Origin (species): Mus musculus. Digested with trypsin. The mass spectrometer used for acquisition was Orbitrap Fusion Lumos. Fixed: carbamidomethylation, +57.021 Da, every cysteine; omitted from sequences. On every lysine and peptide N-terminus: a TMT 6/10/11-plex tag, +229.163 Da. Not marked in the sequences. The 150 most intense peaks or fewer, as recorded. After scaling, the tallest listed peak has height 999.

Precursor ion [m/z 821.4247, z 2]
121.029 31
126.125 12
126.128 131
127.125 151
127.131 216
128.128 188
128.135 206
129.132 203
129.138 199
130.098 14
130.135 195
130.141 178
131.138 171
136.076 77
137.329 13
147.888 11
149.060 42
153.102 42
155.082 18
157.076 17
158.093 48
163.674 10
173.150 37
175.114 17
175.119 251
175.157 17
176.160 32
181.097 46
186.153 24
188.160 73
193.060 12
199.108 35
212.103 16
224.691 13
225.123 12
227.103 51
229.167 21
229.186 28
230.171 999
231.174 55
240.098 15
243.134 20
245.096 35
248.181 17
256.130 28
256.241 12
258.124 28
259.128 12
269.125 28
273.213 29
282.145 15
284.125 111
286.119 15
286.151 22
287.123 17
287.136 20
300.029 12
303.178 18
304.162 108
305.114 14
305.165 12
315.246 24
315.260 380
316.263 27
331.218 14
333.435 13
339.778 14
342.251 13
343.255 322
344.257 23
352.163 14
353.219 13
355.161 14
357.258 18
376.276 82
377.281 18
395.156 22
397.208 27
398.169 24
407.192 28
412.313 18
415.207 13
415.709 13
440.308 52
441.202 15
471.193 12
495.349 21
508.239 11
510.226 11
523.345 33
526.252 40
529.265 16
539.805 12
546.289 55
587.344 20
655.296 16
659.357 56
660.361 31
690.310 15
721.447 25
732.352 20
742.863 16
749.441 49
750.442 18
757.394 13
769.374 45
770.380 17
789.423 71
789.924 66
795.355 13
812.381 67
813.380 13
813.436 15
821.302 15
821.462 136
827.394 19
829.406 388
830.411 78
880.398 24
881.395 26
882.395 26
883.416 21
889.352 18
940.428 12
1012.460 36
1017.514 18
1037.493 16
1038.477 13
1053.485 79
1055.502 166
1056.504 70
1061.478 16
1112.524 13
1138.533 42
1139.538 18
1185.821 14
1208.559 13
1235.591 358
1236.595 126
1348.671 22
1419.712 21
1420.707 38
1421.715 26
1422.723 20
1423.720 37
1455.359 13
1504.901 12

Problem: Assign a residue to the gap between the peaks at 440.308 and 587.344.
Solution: gap=147.036; residue=methionine (M) with oxidation; residue mass=147.035

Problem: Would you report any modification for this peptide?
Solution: Yes. Reportable: oxidation on M3.

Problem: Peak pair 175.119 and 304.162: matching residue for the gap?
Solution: Observed difference: 129.043. Matching residue: glutamate (E). Residue mass: 129.043.

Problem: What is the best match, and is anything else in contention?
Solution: {"LPM(+15.99)PEPGELEER": "99%"}

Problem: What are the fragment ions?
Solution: 126.125 [reporter ion]; 126.128 [reporter ion]; 127.125 [reporter ion]; 127.131 [reporter ion]; 128.128 [reporter ion]; 128.135 [reporter ion]; 129.132 [reporter ion]; 129.138 [reporter ion]; 130.135 [reporter ion]; 130.141 [reporter ion]; 131.138 [reporter ion]; 158.093 [y1-NH3]; 175.119 [y1]; 230.171 [tag ion]; 231.174 [tag ion isotope]; 284.125 [internal-EPG]; 286.151 [y2-H2O]; 287.136 [y2-NH3]; 304.162 [y2]; 305.165 [y2 isotope]; 315.260 [a1]; 316.263 [a1 isotope]; 343.255 [b1]; 344.257 [b1 isotope]; 397.208 [internal-PGEL]; 412.313 [a2]; 415.207 [y7++]; 415.709 [y7++ isotope]; 440.308 [b2]; 471.193 [internal-PM(+15.99)PE]; 523.345 [b3-CH4SO]; 526.252 [internal-PGELE]; 529.265 [y4-NH3]; 546.289 [y4]; 587.344 [b3]; 655.296 [internal-PGELEE]; 732.352 [y6]; 749.441 [b5-CH4SO]; 750.442 [b5-CH4SO isotope]; 789.423 [precursor-CH4SO++]; 789.924 [precursor-CH4SO++ isotope]; 812.381 [y7-NH3]; 813.380 [y7-NH3 isotope]; 813.436 [b5]; 829.406 [y7]; 830.411 [y7 isotope]; 1037.493 [y9-H2O]; 1038.477 [y9-NH3]; 1055.502 [y9]; 1056.504 [y9 isotope]; 1138.533 [y10-CH4SO]; 1139.538 [y10-CH4SO isotope]; 1235.591 [y11-CH4SO]; 1236.595 [y11-CH4SO isotope]

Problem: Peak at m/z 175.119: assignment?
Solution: For m/z 175.119, the assignment is y1: the last residue (R), charge 1+.

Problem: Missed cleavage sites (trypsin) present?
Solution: There are none.

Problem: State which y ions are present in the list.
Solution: y1, y2, y4, y6, y7 and y9.

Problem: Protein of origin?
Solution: Formin-like protein 2 (Fmnl2, A2APV2), residues 23 to 34.